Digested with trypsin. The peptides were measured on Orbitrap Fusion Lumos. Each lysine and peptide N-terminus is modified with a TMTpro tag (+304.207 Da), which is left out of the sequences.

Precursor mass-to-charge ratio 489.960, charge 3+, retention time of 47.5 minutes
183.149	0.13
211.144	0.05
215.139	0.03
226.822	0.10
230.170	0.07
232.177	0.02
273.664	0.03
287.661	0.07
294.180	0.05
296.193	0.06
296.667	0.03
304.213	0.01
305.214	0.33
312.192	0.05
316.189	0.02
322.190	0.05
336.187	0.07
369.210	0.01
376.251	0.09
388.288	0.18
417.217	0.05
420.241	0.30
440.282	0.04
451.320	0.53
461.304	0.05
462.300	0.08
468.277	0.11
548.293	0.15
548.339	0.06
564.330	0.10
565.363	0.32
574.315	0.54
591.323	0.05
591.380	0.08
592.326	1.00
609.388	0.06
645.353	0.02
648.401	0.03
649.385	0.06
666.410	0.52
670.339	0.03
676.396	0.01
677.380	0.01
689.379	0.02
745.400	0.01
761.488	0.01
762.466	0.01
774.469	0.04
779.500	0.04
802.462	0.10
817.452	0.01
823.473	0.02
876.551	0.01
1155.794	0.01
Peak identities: 451.320 y1 +K; 565.363 y2 +N; 666.410 y3 +T; 779.500 y4 +I; 876.551 y5 +P; 420.241 b1 +N[Deamidated]; 592.326 b3 +AT; 689.379 b4 +P; 802.462 b5 +I; 548.339 y2-NH3; 648.401 y3-H2O; 649.385 y3-NH3; 761.488 y4-H2O; 762.466 y4-NH3; 574.315 b3-H2O; 564.330 a3; 774.469 a5; 183.149 int. PI-CO; 211.144 int. PI; 215.139 int. IT; 294.180 int. TPI-H2O; 312.192 int. TPI; 305.214 tag ion
First choice: N[Deamidated]ATPITNK 0.99
Elemental formula: C52[13C]14H112N12[15N]4O20; Calculated mass: 1466.8590 Da; Cleavages seen: 6 of 7; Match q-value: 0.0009; Residues whose order the peaks leave open: A2-T3